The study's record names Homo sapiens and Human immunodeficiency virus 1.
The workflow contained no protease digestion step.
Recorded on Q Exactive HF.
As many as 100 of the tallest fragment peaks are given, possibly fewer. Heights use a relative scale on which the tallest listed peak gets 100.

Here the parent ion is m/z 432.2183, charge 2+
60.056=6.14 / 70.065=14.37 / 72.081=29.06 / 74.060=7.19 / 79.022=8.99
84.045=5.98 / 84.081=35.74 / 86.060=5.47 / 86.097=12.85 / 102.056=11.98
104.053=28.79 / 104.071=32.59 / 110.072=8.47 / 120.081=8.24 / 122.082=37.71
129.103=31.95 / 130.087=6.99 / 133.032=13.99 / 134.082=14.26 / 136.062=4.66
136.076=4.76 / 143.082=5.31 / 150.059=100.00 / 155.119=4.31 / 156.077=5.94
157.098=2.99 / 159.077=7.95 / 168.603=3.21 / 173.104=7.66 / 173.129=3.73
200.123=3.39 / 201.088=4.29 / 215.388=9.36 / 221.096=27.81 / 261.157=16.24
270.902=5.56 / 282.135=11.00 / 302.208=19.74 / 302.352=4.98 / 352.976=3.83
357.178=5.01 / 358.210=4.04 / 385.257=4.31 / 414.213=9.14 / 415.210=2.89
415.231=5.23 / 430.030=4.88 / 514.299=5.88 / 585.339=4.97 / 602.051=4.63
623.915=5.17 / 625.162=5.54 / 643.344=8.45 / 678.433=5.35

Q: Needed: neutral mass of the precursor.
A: 862.422 Da = 2 × (m/z − 1.00728).

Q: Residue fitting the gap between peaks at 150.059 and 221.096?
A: Here the gap is 71.037, a match for alanine (A) with its residue mass of 71.037.

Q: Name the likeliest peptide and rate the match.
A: SAKAGVEAM
Confidence in the match: 0.99
Other candidates: -

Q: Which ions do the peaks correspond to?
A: 72.081 imm V, 84.045 imm E-H2O, 84.081 imm K-NH3, 102.056 imm E, 104.053 imm M, 150.059 y1, 159.077 b2, 221.096 y2, 357.178 int. AGVE, 358.210 b4, 415.231 b5, 514.299 b6, 643.344 b7

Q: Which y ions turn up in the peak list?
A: y1 and y2.

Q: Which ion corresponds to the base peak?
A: m/z 150.059 is due to y1, that is, the last residue (M), charge 1+.

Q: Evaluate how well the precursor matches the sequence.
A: That is an error of +0.2 ppm, since the calculated m/z is 432.2182.